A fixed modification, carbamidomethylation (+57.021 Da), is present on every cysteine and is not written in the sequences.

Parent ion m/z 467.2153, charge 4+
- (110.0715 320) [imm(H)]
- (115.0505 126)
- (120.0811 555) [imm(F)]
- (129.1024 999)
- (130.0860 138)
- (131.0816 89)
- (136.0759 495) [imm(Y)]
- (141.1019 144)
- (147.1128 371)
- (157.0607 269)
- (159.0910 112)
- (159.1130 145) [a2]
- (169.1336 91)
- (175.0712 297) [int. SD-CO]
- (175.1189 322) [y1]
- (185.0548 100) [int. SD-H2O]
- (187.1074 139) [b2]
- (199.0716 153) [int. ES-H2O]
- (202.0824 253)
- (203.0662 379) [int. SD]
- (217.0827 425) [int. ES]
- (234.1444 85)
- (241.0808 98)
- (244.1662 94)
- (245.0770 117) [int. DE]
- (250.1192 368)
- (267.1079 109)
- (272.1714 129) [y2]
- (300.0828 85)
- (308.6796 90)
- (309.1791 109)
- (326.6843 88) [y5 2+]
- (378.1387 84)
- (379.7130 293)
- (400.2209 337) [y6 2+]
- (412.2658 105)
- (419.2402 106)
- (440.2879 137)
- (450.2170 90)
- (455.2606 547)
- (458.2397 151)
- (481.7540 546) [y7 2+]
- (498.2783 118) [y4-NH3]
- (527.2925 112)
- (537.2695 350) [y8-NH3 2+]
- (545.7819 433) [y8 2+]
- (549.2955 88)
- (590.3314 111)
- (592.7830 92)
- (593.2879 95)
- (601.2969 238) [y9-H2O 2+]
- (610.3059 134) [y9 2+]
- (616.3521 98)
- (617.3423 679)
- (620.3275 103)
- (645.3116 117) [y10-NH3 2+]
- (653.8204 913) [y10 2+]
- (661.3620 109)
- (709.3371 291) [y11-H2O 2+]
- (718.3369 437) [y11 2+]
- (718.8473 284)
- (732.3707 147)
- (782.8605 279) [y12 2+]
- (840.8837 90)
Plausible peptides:
- VSDEESEQYFHSRPR 99%
PTMs: none | Chemical formula: C79H116N24O29 | Calculated monoisotopic mass: 1864.8340 Da | Matched intensity: 52% | Backbone bonds with an ion: 11 of 14 | Source protein: NAD(P)H-hydrate epimerase (LOC101258934, A0A3Q7FSS4) | Location: 427-441 | Taxon: Solanum lycopersicum | Measured neutral mass: 1864.832 Da | Order not shown by the fragments: V1-S2, H11-R13

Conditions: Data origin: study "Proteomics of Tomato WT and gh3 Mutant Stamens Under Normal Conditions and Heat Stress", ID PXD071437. The sample was sourced from Solanum lycopersicum. The sample: strain: Micro-Tom; material: stamens from 10 mm floral buds. Cleaved with trypsin. Source instrument: Q Exactive.